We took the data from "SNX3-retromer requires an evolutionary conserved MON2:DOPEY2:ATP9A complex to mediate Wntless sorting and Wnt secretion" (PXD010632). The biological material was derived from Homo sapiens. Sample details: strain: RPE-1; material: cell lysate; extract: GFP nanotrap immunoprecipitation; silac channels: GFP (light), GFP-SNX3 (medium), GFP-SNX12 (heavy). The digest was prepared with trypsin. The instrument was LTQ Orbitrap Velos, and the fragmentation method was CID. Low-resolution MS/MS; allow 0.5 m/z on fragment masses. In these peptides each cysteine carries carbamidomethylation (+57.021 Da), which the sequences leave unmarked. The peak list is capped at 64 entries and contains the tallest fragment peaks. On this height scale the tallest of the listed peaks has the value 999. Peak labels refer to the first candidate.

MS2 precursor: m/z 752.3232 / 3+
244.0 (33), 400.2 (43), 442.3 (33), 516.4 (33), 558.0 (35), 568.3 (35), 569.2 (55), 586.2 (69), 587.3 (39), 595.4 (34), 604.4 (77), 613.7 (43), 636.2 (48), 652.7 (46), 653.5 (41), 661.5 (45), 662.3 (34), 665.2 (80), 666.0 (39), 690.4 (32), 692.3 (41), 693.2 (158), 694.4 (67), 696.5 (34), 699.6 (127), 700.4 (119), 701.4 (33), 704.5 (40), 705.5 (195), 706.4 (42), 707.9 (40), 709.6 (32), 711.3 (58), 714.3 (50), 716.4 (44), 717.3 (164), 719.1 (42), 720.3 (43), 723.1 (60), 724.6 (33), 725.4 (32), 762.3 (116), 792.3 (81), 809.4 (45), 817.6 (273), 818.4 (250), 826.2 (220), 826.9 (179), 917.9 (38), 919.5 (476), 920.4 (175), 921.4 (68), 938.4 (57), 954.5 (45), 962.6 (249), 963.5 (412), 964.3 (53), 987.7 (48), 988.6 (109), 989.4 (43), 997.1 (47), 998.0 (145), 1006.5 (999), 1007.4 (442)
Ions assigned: y18++ = 1006.5, y16++ = 919.5, b18-H2O++ or y17++ = 962.6, y15++ = 826.2, y13++ = 705.5, y6+ = 693.2, y14++ = 762.3, y7+ = 792.3, b5-H2O+ = 586.2, y6+ M+1 = 694.4, y5+ = 636.2, b4-H2O+ = 400.2, b2+ = 244.0, y3+ = 442.3
ID: DQSSWQNSDASQEVGGHQER[Label:13C(6)15N(4)]
Match probability: 0.99
Runners-up: none close
PTMs: a heavy SILAC label on R20
Formula: C83[13C]6H133N27[15N]4O38
Theoretical neutral mass: 2253.9510 Da
Error: -1.5 ppm
Bond coverage: 9 of 19
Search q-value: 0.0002
Protein's organism: Homo sapiens
Observed mass: 2253.948 Da
Order taken from the database: D1-Q2, S8-E13, G16-H17, Q18-R20